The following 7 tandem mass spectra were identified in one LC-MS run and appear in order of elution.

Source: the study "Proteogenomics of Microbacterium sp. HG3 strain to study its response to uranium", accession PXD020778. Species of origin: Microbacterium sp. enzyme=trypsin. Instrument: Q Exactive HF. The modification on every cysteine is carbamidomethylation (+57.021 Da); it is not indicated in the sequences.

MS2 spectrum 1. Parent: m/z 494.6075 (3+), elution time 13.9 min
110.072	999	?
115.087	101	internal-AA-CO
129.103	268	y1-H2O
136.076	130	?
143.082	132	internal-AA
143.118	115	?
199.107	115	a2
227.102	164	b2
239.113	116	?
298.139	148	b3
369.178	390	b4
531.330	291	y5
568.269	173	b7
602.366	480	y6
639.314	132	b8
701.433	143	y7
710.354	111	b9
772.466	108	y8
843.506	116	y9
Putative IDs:
* PEAAAAGAAAVAAQGKK - 0.99
Modifications: none
Calculated mass: 1480.7998 Da
Intensity explained: 68%
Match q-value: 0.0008
Peptide ends: one end was not made by the enzyme

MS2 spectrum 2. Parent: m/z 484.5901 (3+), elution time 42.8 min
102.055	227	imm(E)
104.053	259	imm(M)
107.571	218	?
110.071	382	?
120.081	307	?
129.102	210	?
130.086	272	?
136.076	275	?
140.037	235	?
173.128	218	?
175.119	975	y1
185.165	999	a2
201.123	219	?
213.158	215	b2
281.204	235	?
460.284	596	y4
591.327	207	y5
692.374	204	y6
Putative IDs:
* LVSTGTEATMTAIR picked at isotope +1 - 0.90
Modifications: none
Calculated mass: 1449.7497 Da
Intensity explained: 59%
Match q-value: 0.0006

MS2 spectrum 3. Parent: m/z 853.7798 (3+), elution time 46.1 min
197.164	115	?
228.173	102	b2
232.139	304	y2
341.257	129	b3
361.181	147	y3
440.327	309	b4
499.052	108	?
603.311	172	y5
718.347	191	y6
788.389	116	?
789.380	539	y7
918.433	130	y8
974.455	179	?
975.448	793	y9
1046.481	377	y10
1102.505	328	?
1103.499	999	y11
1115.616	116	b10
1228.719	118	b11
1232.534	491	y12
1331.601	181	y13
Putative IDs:
* KVIVTKDETTIVEGAGEADQ(deam)IEGR - 0.95
Modifications: deamidation on Q20
Calculated mass: 2558.3075 Da
Intensity explained: 86%
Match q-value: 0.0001

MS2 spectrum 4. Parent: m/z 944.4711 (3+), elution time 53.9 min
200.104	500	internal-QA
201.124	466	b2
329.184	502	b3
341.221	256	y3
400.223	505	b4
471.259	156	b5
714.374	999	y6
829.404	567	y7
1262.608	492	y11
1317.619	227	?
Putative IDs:
* SLQAAGLEVGSIQDVTPQAHN(deam)GCRPPK - 0.90
Modifications: deamidation on N21
Calculated mass: 2830.4032 Da
Intensity explained: 95%

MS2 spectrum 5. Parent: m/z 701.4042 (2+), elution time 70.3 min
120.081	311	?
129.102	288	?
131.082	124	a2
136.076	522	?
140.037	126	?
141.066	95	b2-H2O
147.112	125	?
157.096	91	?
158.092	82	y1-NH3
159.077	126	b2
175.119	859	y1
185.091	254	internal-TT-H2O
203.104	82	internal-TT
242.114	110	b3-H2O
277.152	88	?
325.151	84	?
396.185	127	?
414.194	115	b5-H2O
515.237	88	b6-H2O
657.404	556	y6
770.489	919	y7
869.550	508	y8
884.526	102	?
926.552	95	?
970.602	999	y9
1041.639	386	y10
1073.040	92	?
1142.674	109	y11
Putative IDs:
* GTTTATVLAQALVR - 0.99
Modifications: none
Calculated mass: 1400.7987 Da
Intensity explained: 73%
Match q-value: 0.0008
Peptide ends: one end was not made by the enzyme

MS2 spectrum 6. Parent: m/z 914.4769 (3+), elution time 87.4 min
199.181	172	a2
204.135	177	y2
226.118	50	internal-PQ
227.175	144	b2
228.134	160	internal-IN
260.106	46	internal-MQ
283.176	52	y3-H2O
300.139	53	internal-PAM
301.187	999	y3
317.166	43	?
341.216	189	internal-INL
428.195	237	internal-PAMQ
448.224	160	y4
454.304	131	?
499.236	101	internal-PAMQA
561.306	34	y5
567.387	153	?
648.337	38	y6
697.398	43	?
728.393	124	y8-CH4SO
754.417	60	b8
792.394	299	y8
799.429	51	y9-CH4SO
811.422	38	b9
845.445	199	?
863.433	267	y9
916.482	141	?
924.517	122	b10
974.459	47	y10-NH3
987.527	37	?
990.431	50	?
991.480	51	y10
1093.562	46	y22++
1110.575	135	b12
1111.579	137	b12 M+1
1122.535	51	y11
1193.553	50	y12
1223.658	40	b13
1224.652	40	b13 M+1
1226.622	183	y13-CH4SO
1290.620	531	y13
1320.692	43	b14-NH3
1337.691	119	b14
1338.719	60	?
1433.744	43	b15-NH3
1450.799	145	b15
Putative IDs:
* LLSSGPQAGLGEINLPAMQAGSSIM(ox)PGK picked at isotope +1 - 0.99
Modifications: oxidation on M25
Calculated mass: 2739.3935 Da
Intensity explained: 86%
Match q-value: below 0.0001

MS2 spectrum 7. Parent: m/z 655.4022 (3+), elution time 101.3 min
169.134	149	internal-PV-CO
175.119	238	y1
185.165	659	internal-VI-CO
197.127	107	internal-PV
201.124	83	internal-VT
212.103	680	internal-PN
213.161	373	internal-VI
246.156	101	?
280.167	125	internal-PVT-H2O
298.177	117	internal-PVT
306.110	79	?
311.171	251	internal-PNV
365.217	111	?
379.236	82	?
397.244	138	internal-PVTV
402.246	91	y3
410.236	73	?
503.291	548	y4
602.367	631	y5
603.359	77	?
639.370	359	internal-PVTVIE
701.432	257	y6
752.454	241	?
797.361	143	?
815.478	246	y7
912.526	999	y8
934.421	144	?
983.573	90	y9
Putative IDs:
* LIPVTVIELAPNVVTQVR picked at isotope +3 - 0.90
Modifications: none
Calculated mass: 1960.1721 Da
Intensity explained: 85%
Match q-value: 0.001